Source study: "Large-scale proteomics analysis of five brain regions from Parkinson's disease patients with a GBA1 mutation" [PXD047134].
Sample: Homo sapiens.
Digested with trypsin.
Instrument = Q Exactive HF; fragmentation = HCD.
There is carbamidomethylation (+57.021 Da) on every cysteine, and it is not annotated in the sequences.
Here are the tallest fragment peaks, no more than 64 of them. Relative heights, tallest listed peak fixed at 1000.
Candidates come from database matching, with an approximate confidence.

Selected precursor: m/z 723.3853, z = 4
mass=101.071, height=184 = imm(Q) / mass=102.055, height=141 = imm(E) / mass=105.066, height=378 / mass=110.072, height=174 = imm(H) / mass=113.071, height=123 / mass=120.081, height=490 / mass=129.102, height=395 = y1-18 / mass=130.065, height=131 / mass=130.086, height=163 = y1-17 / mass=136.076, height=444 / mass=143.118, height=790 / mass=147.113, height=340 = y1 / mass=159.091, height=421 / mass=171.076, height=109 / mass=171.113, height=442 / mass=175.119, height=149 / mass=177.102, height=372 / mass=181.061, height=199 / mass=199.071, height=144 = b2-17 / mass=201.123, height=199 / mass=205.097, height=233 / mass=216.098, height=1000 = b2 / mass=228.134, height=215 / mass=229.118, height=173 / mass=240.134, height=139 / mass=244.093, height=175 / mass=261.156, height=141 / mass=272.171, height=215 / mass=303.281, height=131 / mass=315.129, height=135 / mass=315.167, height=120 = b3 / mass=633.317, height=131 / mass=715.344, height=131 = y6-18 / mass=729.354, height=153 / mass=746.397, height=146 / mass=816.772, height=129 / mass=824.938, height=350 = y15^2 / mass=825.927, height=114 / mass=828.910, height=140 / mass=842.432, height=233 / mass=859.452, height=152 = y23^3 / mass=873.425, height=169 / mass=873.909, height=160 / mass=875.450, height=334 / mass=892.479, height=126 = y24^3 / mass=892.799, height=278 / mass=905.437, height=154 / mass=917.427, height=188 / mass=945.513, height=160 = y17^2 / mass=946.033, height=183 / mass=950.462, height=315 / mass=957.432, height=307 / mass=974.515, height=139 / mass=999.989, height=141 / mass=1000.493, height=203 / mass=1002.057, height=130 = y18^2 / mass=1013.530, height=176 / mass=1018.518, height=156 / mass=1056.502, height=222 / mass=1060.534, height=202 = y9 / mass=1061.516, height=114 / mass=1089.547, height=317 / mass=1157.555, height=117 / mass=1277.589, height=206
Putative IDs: {"SQVETDDLILKPGVVHVIDVDRGEEK": "very likely"}
Mods: none
Elemental formula: C125H208N34O44
Calculated mass: 2889.5084 Da
Explained intensity: 27%
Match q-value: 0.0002
Observed mass: 2889.512 Da
Residues the ladder does not order: S1-Q2, E4-L8, L10-K11, P12-V17, I18-E25
Further peaks fit a co-eluting peptide: VAGMDVELTVEER, charge 2, m/z 724.36; its peaks: b2 171.113, y1 175.119, b3 228.134, y5 633.317, y7 875.450, y8 974.515, y9 1089.547